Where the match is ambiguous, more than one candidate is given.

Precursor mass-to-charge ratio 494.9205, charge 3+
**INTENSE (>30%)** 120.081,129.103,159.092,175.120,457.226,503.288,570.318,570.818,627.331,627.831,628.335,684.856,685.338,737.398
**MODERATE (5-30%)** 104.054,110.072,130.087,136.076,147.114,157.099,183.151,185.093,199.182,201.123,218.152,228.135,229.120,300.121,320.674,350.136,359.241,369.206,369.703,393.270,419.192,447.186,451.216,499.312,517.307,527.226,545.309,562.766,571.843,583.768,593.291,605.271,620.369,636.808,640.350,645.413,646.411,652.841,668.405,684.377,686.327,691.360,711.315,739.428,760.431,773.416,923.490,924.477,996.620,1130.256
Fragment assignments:
737.40	y(7)
457.23	y(12)(3+)
120.08	imm. F
129.10	y(1)-H2O
685.34	y(12)(2+)
159.09	imm. W
503.29	y(5)
636.81	y(11)(2+)
147.11	y(1)
110.07	imm. H
350.14	SDF internal
183.15	a(2)
640.35	y(6)
369.21	y(7)(2+)
130.09	y(1)-NH3
593.29	y(10)(2+)
923.49	y(8)
583.77	b(10)(2+)
218.15	y(2)
300.12	PSD internal
320.67	y(6)(2+)
201.12	y(2)-NH3
Rank 1: LPSDFWPHGEVAK
Match probability: 0.99
Modifications: none
Error: +6.3 ppm
Explained intensity: 47%
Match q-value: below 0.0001
Taxon: Acididesulfobacillus acetoxydans

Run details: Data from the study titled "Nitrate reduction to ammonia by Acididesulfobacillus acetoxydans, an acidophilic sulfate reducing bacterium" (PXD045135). The biological material was derived from Acididesulfobacillus acetoxydans. Experimental condition: strain: DSM 29876; material: cells; medium: anoxic basal medium with glycerol and yeast extract; time: mid-exponential phase; treatment: nitrate as electron acceptor (20 mM nitrate). Digestion protease: trypsin. Spectra from Orbitrap Exploris 480, fragmentation method HCD.